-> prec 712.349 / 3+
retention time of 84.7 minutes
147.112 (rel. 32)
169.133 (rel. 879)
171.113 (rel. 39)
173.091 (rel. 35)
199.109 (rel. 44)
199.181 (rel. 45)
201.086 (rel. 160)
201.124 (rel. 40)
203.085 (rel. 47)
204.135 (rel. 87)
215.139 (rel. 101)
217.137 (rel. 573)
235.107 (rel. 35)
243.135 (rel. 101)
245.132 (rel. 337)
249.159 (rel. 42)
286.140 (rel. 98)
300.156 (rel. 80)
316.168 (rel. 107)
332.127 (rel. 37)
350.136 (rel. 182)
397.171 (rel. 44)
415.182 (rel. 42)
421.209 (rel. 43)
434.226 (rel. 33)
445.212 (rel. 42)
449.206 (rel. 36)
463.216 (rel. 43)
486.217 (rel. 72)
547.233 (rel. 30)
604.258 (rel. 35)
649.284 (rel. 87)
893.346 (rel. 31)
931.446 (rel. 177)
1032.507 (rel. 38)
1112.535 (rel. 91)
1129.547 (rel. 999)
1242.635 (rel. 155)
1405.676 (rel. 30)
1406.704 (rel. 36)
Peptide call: LMAEVDAYIPTPERDTE[Carbamidomethyl]K, toss-up or LMAEVDAYIPTPERDTEK[Carbamidomethyl], long shot or LMAEVDAYIPTPE[Carbamidomethyl]RDTEK, long shot
The fragments leave the site open.
Precursor neutral mass: 2134.025 Da
Peak assignments under the best match:
147.112,y1 +K
434.226,y3 +TE[Carbamidomethyl]
931.446,y7
1032.507,y8 +T
1129.547,y9 +P
1242.635,y10 +I
1405.676,y11 +Y
245.132,b2 +LM
316.168,b3 +A
445.212,b4 +E
1112.535,y9-NH3
217.137,a2
171.113,PT-CO internal
173.091,AE-CO internal
199.109,PT internal
201.086,AE internal
203.085,MA internal
235.107,AY internal
286.140,VDA internal
300.156,AEV internal
332.127,MAE internal
350.136,DAY internal
415.182,AEVD internal
449.206,VDAY internal
463.216,DAYI internal

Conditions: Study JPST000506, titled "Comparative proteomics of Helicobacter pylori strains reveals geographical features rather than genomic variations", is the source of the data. Sample conditions: organism: Helicobacter pylori. The digestion used trypsin.